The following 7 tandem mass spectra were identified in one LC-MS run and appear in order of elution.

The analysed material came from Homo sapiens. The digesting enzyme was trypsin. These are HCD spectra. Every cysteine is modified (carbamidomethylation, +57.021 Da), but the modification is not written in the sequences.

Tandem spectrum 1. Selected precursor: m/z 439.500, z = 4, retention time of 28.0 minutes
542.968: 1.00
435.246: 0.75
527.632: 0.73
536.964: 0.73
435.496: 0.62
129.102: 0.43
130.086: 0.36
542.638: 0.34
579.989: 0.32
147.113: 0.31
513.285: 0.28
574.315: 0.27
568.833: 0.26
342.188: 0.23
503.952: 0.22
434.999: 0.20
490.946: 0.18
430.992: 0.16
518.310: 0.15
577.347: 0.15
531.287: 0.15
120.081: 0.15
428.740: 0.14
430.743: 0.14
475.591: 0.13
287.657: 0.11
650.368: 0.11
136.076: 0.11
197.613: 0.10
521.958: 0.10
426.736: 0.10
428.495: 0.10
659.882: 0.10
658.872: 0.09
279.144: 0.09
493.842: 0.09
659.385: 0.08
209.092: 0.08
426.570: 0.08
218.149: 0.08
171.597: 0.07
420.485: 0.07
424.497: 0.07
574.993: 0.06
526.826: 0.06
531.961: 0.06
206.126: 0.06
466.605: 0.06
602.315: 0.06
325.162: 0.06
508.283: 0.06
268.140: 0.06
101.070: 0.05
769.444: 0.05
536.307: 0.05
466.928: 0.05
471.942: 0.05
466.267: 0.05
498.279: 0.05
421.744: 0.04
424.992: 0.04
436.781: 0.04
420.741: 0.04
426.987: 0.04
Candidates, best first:
1) QRGPYTYRVRFLAK 99%
PTMs: none | Backbone bonds with an ion: 10 of 13
Ion assignments: 147.113 (y1), 218.149 (y2), 526.826 (y8^2+), 577.347 (y9^2+), 658.872 (y10^2+), 471.942 (y11^3+), 490.946 (y12^3+), 542.968 (y13^3+), 342.188 (b3), 171.597 (b3^2+), 602.315 (b5), 426.570 (b10^3+), 475.591 (b11^3+), 513.285 (b12^3+), 536.964 (b13^3+), 129.102 (y1-H2O), 130.086 (y1-NH3), 436.781 (y7-NH3^2+), 518.310 (y8-NH3^2+), 568.833 (y9-NH3^2+), 650.368 (y10-NH3^2+), 268.140 (b2-NH3), 325.162 (b3-NH3), 101.070 (a1), 434.999 (precursor-H2O^4+), 435.246 (precursor-NH3^4+), 120.081 (imm(F)), 136.076 (imm(Y)), 435.496 (precursor-NH3^4+ 13C)

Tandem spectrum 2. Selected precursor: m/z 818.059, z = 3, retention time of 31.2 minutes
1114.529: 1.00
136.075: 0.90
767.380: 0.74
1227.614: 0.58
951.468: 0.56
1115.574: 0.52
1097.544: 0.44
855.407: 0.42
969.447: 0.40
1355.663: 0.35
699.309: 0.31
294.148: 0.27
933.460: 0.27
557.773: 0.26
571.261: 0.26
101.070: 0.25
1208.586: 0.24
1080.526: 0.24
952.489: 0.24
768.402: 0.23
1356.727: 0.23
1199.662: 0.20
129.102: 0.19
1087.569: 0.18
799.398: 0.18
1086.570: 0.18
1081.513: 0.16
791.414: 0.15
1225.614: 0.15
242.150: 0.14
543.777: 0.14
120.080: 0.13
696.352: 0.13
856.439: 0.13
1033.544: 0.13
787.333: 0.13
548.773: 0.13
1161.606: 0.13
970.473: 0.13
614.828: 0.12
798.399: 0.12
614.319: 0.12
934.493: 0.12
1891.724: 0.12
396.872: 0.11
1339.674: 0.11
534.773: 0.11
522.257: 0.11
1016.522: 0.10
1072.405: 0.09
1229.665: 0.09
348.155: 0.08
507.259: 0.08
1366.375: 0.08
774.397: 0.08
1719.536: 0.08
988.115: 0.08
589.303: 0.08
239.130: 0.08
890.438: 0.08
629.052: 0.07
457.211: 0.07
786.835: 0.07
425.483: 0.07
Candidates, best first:
1) FYRTQAPSYLQQNGVQNYM[Oxidation]K 99%
PTMs: oxidation on M19 | Backbone bonds with an ion: 12 of 19
Ion assignments: 294.148 (y2), 457.211 (y3), 571.261 (y4), 699.309 (y5), 855.407 (y7), 969.447 (y8), 696.352 (b5), 767.380 (b6), 951.468 (b8), 1114.529 (b9), 557.773 (b9^2+), 1227.614 (b10), 614.319 (b10^2+), 1355.663 (b11), 799.398 (b13^2+), 129.102 (y1-H2O), 507.259 (y4-CH4SO), 933.460 (b8-H2O), 548.773 (b9-H2O^2+), 242.150 (int. LQ), 348.155 (int. PSY), 101.070 (imm(Q)), 120.080 (imm(F)), 136.075 (imm(Y))

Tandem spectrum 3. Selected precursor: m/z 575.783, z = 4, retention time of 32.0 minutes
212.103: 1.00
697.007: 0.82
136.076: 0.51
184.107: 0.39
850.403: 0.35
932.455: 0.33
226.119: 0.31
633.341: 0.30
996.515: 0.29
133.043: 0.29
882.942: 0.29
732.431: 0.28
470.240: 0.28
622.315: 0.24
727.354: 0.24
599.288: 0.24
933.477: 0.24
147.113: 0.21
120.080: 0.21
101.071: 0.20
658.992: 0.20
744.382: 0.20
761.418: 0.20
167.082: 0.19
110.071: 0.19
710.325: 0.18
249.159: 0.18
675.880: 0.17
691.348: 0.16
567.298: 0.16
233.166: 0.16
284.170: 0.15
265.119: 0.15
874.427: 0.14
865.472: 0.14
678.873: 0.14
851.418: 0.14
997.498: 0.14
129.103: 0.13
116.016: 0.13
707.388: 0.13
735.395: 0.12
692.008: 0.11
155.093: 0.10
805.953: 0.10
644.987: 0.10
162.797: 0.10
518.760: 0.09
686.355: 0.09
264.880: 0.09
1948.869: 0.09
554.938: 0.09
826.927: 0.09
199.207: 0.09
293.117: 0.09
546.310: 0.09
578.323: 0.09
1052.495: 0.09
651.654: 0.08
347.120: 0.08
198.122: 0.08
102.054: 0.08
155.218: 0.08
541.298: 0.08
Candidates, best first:
1) PNPQVYSRLLTSGCQEGEHK 90%
PTMs: only the fixed ones | Backbone bonds with an ion: 8 of 19
Ion assignments: 147.113 (y1), 284.170 (y2), 470.240 (y4), 599.288 (y5), 932.455 (y16^2+), 697.007 (y18^3+), 212.103 (b2), 678.873 (b12^2+), 707.388 (b13^2+), 851.418 (b15^2+), 129.103 (y1-H2O), 184.107 (a2), 101.071 (imm(Q)), 102.054 (imm(E)), 110.071 (imm(H)), 133.043 (imm(C(cam))), 136.076 (imm(Y))

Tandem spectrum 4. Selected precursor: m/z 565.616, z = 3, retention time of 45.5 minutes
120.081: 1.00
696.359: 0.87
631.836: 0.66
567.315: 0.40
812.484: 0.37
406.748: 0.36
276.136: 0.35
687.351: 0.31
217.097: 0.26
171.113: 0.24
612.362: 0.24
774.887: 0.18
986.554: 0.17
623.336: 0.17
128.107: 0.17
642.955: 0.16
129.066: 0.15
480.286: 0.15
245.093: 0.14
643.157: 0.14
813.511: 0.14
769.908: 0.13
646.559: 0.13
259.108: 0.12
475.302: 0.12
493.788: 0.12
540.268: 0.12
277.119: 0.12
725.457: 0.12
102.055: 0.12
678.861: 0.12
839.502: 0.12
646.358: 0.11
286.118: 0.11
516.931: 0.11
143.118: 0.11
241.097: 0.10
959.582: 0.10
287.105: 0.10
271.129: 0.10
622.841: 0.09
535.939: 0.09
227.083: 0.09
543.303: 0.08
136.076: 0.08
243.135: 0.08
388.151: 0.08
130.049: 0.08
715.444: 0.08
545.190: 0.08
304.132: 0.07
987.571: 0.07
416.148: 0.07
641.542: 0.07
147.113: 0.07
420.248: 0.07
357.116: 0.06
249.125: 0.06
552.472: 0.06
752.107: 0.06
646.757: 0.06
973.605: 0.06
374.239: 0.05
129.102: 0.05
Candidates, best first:
1) [Acetyl]-NFEEFFNLHRTAK 99%
PTMs: acetylation on the N-terminus | Backbone bonds with an ion: 8 of 12
Ion assignments: 147.113 (y1), 475.302 (y4), 612.362 (y5), 420.248 (y7^2+), 986.554 (y8), 493.788 (y8^2+), 567.315 (y9^2+), 631.836 (y10^2+), 696.359 (y11^2+), 304.132 (b2), 129.102 (y1-H2O), 622.841 (y10-H2O^2+), 687.351 (y11-H2O^2+), 286.118 (b2-H2O), 287.105 (b2-NH3), 416.148 (b3-NH3), 545.190 (b4-NH3), 129.066 (a1), 276.136 (a2), 249.125 (int. FE-CO), 259.108 (int. FE-H2O), 277.119 (int. FE), 102.055 (imm(E)), 120.081 (imm(F))

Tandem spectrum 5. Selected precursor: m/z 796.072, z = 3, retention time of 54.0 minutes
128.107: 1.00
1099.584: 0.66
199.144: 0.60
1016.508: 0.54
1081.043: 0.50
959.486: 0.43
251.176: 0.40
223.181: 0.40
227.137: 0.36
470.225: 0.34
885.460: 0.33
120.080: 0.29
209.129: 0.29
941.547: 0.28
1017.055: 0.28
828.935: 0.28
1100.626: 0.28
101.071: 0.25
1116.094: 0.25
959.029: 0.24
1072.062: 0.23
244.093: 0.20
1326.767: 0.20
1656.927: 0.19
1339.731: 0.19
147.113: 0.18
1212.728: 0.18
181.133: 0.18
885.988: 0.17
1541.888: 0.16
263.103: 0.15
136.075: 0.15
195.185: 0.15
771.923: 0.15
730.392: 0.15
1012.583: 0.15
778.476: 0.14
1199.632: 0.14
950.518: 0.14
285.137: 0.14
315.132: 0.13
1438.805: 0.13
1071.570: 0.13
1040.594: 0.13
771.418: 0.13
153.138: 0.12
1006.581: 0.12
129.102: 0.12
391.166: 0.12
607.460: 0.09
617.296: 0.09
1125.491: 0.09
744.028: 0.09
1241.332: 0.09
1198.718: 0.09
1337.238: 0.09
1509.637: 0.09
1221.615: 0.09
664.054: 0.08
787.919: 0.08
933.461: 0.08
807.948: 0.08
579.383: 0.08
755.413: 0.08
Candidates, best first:
1) [Acetyl]-LAQDFLDSQNLSAYNTRLFK 90%
PTMs: acetylation on the N-terminus | Backbone bonds with an ion: 8 of 19
Ion assignments: 147.113 (y1), 1099.584 (y9), 771.418 (y13^2+), 828.935 (y14^2+), 885.460 (y15^2+), 1016.508 (y17^2+), 227.137 (b2), 470.225 (b4), 617.296 (b5), 129.102 (y1-H2O), 209.129 (b2-H2O), 128.107 (a1), 199.144 (a2), 315.132 (int. AQD), 101.071 (imm(Q)), 120.080 (imm(F)), 136.075 (imm(Y)), 771.923 (y13^2+ 13C)

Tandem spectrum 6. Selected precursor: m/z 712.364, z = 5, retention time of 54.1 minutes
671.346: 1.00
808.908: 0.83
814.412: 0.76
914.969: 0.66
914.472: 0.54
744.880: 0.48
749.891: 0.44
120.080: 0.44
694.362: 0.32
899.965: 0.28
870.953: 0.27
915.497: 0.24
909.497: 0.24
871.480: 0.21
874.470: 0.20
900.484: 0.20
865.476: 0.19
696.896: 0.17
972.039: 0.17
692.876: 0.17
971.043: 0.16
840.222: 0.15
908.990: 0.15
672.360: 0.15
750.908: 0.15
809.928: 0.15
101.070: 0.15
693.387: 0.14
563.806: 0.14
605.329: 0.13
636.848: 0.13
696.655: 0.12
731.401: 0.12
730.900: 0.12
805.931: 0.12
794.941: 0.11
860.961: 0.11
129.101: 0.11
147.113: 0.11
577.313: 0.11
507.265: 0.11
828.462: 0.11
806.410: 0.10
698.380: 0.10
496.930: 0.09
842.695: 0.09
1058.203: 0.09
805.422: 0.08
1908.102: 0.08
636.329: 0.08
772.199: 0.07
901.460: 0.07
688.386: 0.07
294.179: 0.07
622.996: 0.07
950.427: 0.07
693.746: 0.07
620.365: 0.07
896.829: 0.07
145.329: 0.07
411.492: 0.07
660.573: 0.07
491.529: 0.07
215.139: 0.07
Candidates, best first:
1) RDNETLRQITNFQLSIENLDQSLAHYGRPK isolated at M+1 90%
PTMs: none | Backbone bonds with an ion: 13 of 29
Ion assignments: 147.113 (y1), 828.462 (y7), 636.329 (y11^2+), 692.876 (y12^2+), 749.891 (y13^2+), 814.412 (y14^2+), 870.953 (y15^2+), 914.472 (y16^2+), 507.265 (b8^2+), 563.806 (b9^2+), 671.346 (b11^2+), 744.880 (b12^2+), 496.930 (b12^3+), 808.908 (b13^2+), 577.313 (b14^3+), 129.101 (y1-H2O), 805.422 (y14-H2O^2+), 605.329 (b10-H2O^2+), 899.965 (b15-H2O^2+), 215.139 (int. TL), 101.070 (imm(Q)), 120.080 (imm(F)), 805.931 (y14-H2O^2+ 13C), 914.969 (y16^2+ 13C)

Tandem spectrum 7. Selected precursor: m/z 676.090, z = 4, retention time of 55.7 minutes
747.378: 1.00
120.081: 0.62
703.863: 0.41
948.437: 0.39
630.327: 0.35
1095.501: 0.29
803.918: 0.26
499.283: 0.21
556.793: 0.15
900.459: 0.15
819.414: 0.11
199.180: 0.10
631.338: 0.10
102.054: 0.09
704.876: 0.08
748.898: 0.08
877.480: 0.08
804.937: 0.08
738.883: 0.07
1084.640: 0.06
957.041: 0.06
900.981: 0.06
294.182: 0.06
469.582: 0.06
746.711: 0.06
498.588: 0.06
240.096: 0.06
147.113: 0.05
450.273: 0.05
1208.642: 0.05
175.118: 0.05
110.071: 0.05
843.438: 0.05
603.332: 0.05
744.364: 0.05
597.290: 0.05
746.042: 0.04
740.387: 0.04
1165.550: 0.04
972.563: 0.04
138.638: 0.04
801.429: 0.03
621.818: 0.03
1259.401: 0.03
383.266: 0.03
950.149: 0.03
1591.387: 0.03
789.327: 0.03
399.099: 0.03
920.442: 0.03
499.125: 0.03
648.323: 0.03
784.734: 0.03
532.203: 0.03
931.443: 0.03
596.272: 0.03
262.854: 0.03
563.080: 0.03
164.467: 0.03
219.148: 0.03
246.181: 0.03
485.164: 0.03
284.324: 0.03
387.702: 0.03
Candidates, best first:
1) [Gln->pyro-Glu]-QQILHSEEFLSFFDHSTRIVER 99%
PTMs: cyclisation to pyroglutamate on the N-terminus | Backbone bonds with an ion: 12 of 21
Ion assignments: 175.118 (y1), 499.283 (y8^2+), 556.793 (y9^2+), 630.327 (y10^2+), 703.863 (y11^2+), 469.582 (y11^3+), 747.378 (y12^2+), 498.588 (y12^3+), 803.918 (y13^2+), 746.042 (y18^3+), 240.096 (b2), 603.332 (b5), 819.414 (b7), 948.437 (b8), 1095.501 (b9), 648.323 (b11^2+), 621.818 (y10-NH3^2+), 920.442 (a8), 102.054 (imm(E)), 110.071 (imm(H)), 120.081 (imm(F))